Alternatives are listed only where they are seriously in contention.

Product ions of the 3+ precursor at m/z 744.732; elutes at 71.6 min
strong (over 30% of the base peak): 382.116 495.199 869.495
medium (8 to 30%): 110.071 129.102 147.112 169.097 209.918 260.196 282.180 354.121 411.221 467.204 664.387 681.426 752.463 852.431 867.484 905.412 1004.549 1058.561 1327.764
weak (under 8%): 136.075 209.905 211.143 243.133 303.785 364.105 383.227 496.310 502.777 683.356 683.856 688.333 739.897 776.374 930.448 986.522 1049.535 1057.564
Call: C[Pyro-carbamidomethyl]THLPALEPLLHDAPPNILK (confidence 70%)
Measured neutral mass: 2231.174 Da
Ions assigned:
382.116 b3
495.199 b4
869.495 y16^2+
467.204 a4
681.426 y6
110.071 immonium H
411.221 PALE internal
664.387 y12^2+
1004.549 y9
752.463 y7
1327.764 y12
147.112 y1
354.121 a3
260.196 y2
169.097 PA internal
905.412 b8
129.102 y1-H2O
282.180 LPA internal
867.484 y8
211.143 LP internal
776.374 b7
930.448 b17^2+
502.777 y9^2+
364.105 b3-H2O
243.133 LE internal

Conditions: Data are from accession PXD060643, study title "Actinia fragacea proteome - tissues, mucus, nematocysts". Taxon: Actinia fragacea. Recorded for this sample: extract: SDT buffer protein extract, trypsin digest. The digesting enzyme was trypsin. Tandem mass spectra were obtained on Q Exactive HF by means of HCD fragmentation.